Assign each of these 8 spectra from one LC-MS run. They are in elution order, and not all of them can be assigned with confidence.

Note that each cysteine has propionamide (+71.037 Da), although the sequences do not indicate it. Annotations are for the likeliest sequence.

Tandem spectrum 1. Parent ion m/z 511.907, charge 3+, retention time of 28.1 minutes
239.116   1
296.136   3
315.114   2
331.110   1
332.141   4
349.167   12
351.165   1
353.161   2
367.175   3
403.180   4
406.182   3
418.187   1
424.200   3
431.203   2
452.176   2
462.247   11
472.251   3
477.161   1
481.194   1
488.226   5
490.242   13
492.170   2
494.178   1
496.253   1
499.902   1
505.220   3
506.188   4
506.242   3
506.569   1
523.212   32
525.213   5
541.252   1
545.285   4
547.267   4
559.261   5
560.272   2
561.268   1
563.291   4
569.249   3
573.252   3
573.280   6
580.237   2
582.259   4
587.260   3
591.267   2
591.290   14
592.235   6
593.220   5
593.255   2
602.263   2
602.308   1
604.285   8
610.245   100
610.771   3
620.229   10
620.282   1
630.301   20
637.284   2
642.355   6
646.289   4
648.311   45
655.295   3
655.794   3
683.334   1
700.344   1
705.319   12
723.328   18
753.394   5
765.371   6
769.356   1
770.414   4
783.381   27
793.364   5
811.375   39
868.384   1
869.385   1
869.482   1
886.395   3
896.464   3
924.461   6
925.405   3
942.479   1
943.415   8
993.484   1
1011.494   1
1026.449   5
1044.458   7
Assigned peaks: none made
Interpretation: unknown

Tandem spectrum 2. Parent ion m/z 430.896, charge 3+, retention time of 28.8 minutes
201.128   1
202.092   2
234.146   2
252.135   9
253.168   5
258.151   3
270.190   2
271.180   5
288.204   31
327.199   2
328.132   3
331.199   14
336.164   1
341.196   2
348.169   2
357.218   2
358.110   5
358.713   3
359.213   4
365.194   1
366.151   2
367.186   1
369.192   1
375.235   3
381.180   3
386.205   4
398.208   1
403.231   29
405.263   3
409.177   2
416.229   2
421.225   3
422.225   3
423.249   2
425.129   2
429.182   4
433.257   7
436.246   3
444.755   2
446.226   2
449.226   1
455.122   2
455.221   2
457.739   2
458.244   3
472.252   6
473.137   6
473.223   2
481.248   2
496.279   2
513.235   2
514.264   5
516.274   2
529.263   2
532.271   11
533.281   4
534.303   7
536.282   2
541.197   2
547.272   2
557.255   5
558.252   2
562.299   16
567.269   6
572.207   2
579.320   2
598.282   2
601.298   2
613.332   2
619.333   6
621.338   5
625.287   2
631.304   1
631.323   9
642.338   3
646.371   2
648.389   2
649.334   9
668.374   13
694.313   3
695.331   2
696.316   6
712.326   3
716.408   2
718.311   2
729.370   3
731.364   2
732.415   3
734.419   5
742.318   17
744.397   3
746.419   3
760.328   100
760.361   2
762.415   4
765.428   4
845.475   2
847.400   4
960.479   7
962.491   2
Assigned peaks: y2 +SK 234.146 | y3 +P 331.199 | y4 +D 446.226 | y5 +T(-h2o) 529.263 | y7 +SL 729.370 | y7^2+ 365.194 | b2 +IR 270.190 | b3 +Y 433.257 | b4 +E 562.299 | b5 +S 649.334 | b6 +L 762.415 | b8 +T(-h2o)D 960.479 | b2-17 253.168 | b3-17 416.229 | b5-18 631.323 | b6-18 744.397 | a3 405.263 | a4 534.303 | a5 621.338 | a6 734.419
Interpretation: IRYESLT(-h2o)DPSK [85%]; or another sequence or form [15%]
Modifications: dehydration on T7

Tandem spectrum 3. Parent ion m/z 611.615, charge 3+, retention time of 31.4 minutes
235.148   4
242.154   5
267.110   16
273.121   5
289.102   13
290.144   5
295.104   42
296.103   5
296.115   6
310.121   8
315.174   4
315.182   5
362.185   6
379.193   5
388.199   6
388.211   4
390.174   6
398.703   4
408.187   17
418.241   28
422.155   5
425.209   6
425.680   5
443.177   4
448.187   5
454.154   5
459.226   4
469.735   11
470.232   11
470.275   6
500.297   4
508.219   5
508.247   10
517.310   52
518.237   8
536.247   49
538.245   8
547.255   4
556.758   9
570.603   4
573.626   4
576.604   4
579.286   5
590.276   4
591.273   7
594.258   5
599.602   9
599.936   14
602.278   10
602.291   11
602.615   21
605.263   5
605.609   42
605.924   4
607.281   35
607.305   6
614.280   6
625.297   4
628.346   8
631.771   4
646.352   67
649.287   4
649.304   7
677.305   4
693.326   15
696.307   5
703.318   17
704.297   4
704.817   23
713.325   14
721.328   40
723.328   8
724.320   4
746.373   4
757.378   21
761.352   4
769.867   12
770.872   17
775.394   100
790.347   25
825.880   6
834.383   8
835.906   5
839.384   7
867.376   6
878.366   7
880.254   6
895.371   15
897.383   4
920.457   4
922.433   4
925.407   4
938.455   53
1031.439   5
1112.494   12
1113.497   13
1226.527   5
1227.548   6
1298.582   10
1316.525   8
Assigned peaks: y2 +DR 290.144 | y3 +K 418.241 | y4 +V 517.310 | y5 +E 646.352 | y6 +E 775.394 | y6^2+ 388.199 | y7 +Y 938.455 | y7^2+ 469.735 | y8 +C 1112.494 | y8^2+ 556.758 | y9 +N 1226.527 | y10^2+ +A 649.304 | y11^2+ +Q 713.325 | y12^2+ +L 769.867 | y13^2+ +E 834.383 | b2 +(fo)-HE 295.104 | b3 +L 408.187 | b4 +Q 536.247 | b5 +A 607.281 | b6 +N 721.328 | b7 +C 895.371 | b7^2+ 448.187 | b10 +YEE 1316.525 | y2-17 273.121 | y5-18 628.346 | y6-18 757.378 | y6-18^2+ 379.193 | y7-18 920.457 | y9-17^2+ 605.263 | y11-17^2+ 704.817 | y12-17^2+ 761.352 | y13-17^2+ 825.880 | b3-18 390.174 | b4-18 518.237 | b6-18 703.318 | b6-17 704.297 | a2 267.110 | a5 579.286 | a6 693.326 | a7 867.376 | prec-18^3+ 605.609 | internal YEE 422.155 | y7^2+ iso1 470.232 | y8 iso1 1113.497
Interpretation: (fo)-HELQANCYEEVKDR [85%]; or another sequence or form [15%]
Modifications: formylation on the N-terminus

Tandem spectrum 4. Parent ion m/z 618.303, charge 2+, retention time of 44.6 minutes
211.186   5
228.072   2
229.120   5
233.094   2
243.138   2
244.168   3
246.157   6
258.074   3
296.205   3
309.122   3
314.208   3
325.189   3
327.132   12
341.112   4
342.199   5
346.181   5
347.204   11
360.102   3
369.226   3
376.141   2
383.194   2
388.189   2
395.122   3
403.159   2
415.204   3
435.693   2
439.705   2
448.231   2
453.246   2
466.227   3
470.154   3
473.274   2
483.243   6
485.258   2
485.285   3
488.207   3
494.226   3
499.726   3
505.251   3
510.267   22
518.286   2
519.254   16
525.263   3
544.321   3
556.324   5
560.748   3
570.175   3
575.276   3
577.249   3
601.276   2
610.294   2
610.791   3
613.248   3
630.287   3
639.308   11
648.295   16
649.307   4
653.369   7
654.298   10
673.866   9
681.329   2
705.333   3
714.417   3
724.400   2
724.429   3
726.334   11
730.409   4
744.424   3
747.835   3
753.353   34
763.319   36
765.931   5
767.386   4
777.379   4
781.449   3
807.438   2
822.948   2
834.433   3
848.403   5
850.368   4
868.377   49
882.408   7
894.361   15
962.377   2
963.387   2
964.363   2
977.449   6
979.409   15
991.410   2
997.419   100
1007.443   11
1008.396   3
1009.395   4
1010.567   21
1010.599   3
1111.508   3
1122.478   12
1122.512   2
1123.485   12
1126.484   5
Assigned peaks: y2 +AR 246.157 | y3 +T 347.204 | y4 +Y 510.267 | y5 +E 639.308 | y6 +N 753.353 | y7 +D 868.377 | y8 +E 997.419 | b4 483.243 | b6 +NE 726.334 | y7-18 850.368 | y8-18 979.409
Interpretation: (+26)-VIEDNEYTAR [85%]; or another sequence or form [15%]
Modifications: an acetaldehyde adduct on the N-terminus

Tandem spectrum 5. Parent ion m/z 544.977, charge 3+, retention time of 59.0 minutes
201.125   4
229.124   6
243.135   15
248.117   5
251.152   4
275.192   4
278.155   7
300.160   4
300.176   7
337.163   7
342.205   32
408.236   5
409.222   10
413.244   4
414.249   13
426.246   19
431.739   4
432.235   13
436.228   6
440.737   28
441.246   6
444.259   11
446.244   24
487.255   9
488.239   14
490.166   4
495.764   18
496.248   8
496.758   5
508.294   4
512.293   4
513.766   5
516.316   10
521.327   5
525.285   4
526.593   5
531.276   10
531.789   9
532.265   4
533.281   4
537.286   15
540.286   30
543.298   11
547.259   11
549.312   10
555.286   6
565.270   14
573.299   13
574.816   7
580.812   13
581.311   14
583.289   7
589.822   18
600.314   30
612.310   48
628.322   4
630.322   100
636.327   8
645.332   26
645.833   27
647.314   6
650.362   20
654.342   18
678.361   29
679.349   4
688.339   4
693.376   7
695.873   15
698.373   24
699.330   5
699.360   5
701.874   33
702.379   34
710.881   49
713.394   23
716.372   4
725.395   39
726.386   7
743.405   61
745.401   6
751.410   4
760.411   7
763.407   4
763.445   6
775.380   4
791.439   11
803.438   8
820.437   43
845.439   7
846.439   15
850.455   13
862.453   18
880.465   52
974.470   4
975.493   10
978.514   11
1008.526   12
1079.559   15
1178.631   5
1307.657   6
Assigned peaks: y4 444.259 | y5 +E 573.299 | y6 +G 630.322 | y7 +L 743.405 | y8 +H 880.465 | y8^2+ 440.737 | y9 +Q 1008.526 | y10 +A 1079.559 | y10^2+ 540.286 | y11 +V 1178.631 | y11^2+ 589.822 | y12 +E 1307.657 | y12^2+ 654.342 | y13^2+ +L 710.881 | y14^2+ +V 760.411 | y4-18 426.246 | y5-18 555.286 | y6-18 612.310 | y7-18 725.395 | y7-17 726.386 | y8-18 862.453 | y9-18^2+ 495.764 | y9-17^2+ 496.248 | y10-18^2+ 531.276 | y11-18^2+ 580.812 | y11-17^2+ 581.311 | y12-18^2+ 645.332 | y12-17^2+ 645.833 | y13-18^2+ 701.874 | y13-17^2+ 702.379 | y14-18^2+ 751.410 | internal LE 243.135 | internal HL 251.152 | internal AQH 337.163 | internal VLE 342.205 | internal LEVA 413.244 | internal VAQH 436.228
Interpretation: LVLEVAQHLGEST(-h2o)VR [50%]; or LVLEVAQHLGES(-h2o)TVR [35%]; or another sequence or form [15%]
The site of the modification is ambiguous.

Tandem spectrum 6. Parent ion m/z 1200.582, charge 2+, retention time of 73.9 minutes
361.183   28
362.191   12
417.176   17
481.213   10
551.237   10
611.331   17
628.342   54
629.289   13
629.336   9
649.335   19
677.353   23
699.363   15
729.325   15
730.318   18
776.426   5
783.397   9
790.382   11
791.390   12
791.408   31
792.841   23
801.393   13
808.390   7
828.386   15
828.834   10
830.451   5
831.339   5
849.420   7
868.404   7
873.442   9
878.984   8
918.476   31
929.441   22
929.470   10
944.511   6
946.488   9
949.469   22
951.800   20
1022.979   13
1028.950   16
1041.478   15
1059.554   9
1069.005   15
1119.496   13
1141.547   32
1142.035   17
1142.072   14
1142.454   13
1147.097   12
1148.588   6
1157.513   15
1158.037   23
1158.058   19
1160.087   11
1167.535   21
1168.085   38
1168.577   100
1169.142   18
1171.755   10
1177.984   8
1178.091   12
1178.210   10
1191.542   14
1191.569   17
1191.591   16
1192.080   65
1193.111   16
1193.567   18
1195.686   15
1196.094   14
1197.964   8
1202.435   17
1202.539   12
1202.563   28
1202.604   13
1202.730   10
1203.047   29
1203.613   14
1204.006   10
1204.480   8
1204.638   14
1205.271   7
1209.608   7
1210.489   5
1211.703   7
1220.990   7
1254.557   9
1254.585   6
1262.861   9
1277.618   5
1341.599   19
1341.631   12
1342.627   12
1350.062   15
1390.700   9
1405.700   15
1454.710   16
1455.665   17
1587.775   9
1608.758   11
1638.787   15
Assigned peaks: y3 +ADR 361.183 | y6 +PGI 628.342 | y7 +Y 791.408 | y12 1254.585 | y13 +S 1341.599 | y14 +L 1454.710 | b9 1059.554 | b11 +SG 1203.613 | y13-64 1277.618 | y14-64 1390.700 | b8-17 929.441 | prec-18^2+ 1191.569 | prec-17^2+ 1192.080
Interpretation: K(fo)DLYANNVLSGGTTM(ox)YPGIADR [30%]; or another sequence or form [70%]

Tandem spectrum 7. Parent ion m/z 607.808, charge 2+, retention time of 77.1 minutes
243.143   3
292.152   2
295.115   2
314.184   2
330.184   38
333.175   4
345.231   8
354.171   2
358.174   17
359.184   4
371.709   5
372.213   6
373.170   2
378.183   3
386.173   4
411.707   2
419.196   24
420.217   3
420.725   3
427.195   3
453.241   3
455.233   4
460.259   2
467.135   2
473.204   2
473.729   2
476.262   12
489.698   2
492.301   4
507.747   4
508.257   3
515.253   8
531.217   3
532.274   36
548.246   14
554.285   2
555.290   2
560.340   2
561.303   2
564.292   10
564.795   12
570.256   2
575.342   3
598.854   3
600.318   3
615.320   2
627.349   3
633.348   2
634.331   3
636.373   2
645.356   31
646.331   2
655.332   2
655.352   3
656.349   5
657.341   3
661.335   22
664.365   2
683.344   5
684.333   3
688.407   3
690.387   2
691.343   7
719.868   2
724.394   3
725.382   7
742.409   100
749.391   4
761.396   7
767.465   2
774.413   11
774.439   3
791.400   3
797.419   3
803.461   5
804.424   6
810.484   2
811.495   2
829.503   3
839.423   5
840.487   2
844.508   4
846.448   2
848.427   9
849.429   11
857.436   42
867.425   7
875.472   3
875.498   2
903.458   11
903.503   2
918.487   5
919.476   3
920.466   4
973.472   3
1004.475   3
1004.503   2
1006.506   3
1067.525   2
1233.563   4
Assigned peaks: y4 532.274 | y5 +I 645.356 | y6 +P 742.409 | y6^2+ 371.709 | y7 +D 857.436 | y8 +F 1004.503 | b3 +D(-h2o)LF 358.174 | b4 +D 473.204 | b5 +P 570.256 | b6 +I 683.344 | y4-17 515.253 | y5-18 627.349 | y6-18 724.394 | y6-17 725.382 | y7-18 839.423 | y7-18^2+ 420.217 | a3 330.184
Interpretation: D(-h2o)LFDPIIEDR [85%]; or another sequence or form [15%]
Modifications: dehydration on D1

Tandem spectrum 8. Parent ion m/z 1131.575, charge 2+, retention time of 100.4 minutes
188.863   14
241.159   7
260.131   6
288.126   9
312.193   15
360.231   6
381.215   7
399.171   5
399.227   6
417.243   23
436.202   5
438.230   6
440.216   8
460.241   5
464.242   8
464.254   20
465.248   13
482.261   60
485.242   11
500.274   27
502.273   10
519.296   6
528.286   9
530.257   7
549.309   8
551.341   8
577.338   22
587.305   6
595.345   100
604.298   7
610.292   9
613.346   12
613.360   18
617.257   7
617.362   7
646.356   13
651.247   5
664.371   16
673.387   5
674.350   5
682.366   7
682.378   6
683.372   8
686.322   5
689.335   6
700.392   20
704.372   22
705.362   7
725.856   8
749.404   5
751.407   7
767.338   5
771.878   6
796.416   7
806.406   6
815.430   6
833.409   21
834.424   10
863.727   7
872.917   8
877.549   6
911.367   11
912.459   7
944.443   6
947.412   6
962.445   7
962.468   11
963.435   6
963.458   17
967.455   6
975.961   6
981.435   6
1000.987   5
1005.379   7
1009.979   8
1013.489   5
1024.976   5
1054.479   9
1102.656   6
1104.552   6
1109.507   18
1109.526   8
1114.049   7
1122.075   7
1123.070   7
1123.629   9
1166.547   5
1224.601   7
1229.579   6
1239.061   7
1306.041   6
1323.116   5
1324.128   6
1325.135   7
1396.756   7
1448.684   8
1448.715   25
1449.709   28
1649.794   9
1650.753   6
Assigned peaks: y3 +NVK 360.231 | y4 +G 417.243 | y6 +WT 704.372 | y7 +E 833.409 | y8 +E 962.468 | y9 +F 1109.526 | y12 +PEL 1448.715 | y14 +SN 1649.794 | y17^2+ +STL 975.961 | b2 +(fo)-IV 241.159 | b3 +A 312.193 | b4 +S 399.227 | b5 +T 500.274 | b6 +L 613.360 | b7 +S 700.392 | y8-18 944.443 | y15-18^2+ 872.917 | y17-17^2+ 967.455 | b4-18 381.215 | b5-18 482.261 | b6-18 595.345 | b7-18 682.378 | b8-18 796.416 | prec-17^2+ 1123.070 | y12 iso1 1449.709
Interpretation: (fo)-IVASTLSNPELFEEWTGNVK [90%]
Modifications: formylation on the N-terminus

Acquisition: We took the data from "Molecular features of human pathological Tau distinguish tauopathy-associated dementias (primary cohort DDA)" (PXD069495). The sample material stems from Homo sapiens. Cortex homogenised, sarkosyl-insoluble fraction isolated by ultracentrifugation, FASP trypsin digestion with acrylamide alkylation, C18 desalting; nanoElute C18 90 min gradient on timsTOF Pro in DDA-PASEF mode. Recorded for this sample: material: cerebral cortex; clinical group: chronic traumatic encephalopathy; extract: sarkosyl-insoluble fraction. Cleavage enzyme: trypsin. The mass spectrometer used for acquisition was timsTOF Pro.